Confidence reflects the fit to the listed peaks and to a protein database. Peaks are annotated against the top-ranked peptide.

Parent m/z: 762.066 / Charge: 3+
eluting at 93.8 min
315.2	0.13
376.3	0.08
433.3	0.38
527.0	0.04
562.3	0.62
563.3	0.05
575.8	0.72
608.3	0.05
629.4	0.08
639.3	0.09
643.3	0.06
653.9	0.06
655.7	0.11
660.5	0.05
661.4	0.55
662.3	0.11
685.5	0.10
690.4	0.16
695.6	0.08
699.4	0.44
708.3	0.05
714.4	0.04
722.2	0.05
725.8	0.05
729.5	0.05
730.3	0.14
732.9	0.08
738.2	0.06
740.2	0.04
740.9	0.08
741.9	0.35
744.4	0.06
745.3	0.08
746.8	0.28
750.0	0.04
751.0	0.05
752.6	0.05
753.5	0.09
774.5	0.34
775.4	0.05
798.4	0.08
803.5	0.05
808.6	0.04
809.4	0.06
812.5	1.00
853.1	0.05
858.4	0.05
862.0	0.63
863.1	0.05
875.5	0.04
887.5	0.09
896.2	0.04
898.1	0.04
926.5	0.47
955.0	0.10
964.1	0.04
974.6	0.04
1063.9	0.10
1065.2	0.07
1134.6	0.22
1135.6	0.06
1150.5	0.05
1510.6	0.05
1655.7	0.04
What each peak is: {"y1+ +K[+229.1629]": 376.3, "y2+ +G": 433.3, "y3+ +E": 562.3, "y4+ +V": 661.4, "y5+ +L": 774.5, "y6+ +I": 887.5, "y7+ +S": 974.6, "y8+ +C[+57.0215]": 1134.6, "y12+": 1655.7, "b3+ +[+229.1629]-RQD": 629.4, "b3++": 315.2, "b5+ +VF": 875.5, "b7+ +C[+57.0215]D": 1150.5, "b7++": 575.8, "b8++ +C[+57.0215]": 655.7, "b9++ +S": 699.4, "b10+ +I": 1510.6, "b11++ +L": 812.5, "b12++ +V": 862.0, "b13++ +E": 926.5, "b14++ +G": 955.0, "y4-H2O+": 643.3, "b5-NH3+": 858.4, "b9-H2O++": 690.4, "b10-H2O++": 746.8, "b11-H2O++": 803.5, "b12-H2O++": 853.1, "y3+ isotope": 563.3, "y4+ isotope": 662.3, "y5+ isotope": 775.4, "y8+ isotope": 1135.6}
Putative peptide: [+229.1629]-RQDVFC[+57.0215]DC[+57.0215]SILVEGK[+229.1629] (almost certain, 99%)
Modified residues: a TMT 6/10/11-plex tag on the N-terminus, carbamidomethylation on C6, carbamidomethylation on C8 and a TMT 6/10/11-plex tag on K15; Formula: C92[13C]8H164N24[15N]2O30S2; Calculated mass: 2283.1757 Da; Matched intensity: 75%; Bond coverage: 10 of 14; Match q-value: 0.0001; Source protein: Zinc finger and BTB domain-containing protein 8A (ZBTB8A, Q96BR9); Location: 19-33; Taxon: Homo sapiens; Residues the ladder does not order: R1-D3, V4-F5, C6-D7

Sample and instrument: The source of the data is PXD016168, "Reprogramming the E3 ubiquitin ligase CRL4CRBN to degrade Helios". The sample is from Homo sapiens. The sample: run type: fraction series; strain: Jurkat; material: cells; health: T-cell acute lymphoblastic leukemia cell line; time: 4 hours; tmt channels: vehicle (DMSO) x3, ALV1 1 µM, ALV2 1 µM; fraction: 6. Protein digestion was performed with trypsin. Run on Orbitrap Fusion Lumos, fragmented with CID. The fragment scans are low resolution (about ±0.5 m/z).